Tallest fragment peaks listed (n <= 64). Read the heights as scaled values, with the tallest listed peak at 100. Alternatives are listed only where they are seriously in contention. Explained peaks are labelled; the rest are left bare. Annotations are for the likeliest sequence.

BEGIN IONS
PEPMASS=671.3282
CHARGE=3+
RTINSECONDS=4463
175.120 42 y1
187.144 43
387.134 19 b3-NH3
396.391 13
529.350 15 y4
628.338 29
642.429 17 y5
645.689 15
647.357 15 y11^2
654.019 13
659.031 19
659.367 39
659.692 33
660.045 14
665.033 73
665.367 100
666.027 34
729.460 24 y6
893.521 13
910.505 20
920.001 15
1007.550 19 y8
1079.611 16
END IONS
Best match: QQM(ox)AEDSKADYSLILQR
Estimated probability: 90%
Chemical formula: C84H138N24O31S; Calculated mass: 2010.9681 Da; Error: -2.6 ppm; Cleavages seen: 6 of 16; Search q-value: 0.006; Taxon: Mus musculus; Measured neutral mass: 2010.963 Da; Order taken from the database: Q1-D6, S7-A9, D10-Y11, I14-Q16

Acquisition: Source organism: Mus musculus. Protease: trypsin. These are HCD spectra acquired on Orbitrap Exploris 480.